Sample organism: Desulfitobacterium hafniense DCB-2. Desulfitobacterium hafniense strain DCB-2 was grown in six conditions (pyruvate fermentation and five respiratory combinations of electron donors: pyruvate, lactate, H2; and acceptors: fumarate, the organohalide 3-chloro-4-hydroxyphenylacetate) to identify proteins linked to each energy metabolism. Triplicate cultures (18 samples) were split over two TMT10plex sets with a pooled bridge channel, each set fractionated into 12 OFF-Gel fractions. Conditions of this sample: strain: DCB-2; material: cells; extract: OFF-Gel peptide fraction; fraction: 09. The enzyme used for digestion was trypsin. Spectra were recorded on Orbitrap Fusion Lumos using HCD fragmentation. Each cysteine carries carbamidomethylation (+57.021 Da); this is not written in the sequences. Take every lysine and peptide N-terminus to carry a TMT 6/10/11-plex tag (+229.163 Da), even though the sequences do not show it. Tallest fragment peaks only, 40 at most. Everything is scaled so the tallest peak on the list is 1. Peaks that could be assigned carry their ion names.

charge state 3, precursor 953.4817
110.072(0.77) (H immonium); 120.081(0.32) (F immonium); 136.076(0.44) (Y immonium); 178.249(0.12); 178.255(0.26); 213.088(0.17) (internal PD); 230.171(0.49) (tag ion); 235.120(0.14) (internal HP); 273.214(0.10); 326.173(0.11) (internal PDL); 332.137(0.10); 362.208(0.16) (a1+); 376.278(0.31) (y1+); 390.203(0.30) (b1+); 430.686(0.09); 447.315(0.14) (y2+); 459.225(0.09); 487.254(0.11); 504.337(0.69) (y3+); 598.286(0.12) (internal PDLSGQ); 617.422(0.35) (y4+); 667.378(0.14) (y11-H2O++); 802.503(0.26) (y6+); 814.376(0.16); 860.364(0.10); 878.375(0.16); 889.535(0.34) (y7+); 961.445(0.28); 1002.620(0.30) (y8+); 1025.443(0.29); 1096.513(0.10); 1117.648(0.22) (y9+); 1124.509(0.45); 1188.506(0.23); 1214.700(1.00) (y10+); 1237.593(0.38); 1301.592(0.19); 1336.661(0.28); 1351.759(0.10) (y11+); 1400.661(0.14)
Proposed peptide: CCGM[+31.9898]AGSFYLVHPDLSGQIGAK [85%]; else something else [15%]
PTMs: dioxidation on M4 | Monoisotopic mass: 2857.3967 Da | Precursor error: +9.3 ppm | Share of listed intensity explained: 65% | From protein: Glycolate oxidase iron-sulfur subunit (Dhaf_4517, B8FWM0) | Taxon: Desulfitobacterium hafniense | Observed mass: 2857.423 Da | Stretches of unproven order: C2-V11, G17-Q18